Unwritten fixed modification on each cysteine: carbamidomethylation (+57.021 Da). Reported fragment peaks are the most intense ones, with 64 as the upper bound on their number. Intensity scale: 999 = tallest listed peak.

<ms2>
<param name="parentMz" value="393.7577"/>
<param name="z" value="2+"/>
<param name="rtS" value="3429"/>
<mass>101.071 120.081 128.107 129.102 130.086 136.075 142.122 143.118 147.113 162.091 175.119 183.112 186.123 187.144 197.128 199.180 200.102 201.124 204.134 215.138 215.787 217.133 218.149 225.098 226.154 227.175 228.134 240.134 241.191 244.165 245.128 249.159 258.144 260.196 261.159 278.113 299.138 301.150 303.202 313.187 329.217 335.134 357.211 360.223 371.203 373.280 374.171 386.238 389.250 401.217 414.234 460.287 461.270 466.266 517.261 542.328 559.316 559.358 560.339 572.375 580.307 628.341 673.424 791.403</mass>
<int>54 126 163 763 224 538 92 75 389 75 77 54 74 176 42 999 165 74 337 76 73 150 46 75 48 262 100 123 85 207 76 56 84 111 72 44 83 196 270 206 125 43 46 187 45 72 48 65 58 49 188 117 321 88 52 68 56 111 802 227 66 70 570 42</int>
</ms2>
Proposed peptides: {"LIVTGVGK": "secure, 99%"}
Precursor error: -0.3 ppm
Bond coverage: 7 of 7
Order not shown by the fragments: none
Fragment matches: 147.113 [y1], 204.134 [y2], 303.202 [y3], 360.223 [y4], 461.270 [y5], 560.339 [y6], 673.424 [y7], 227.175 [b2], 129.102 [y1-H2O], 130.086 [y1-NH3], 186.123 [y2-H2O], 542.328 [y6-H2O], 199.180 [a2], 183.112 [int VT-H2O], 201.124 [int VT], 240.134 [int VTG-H2O], 258.144 [int VTG], 357.211 [int VTGV]

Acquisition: The material is from Nautilia sp. PV-1. The sample: strain: PV-1; material: cells; genome: NZ_CP026530. Digestion protease: trypsin. Mass spectrometer: Q Exactive HF.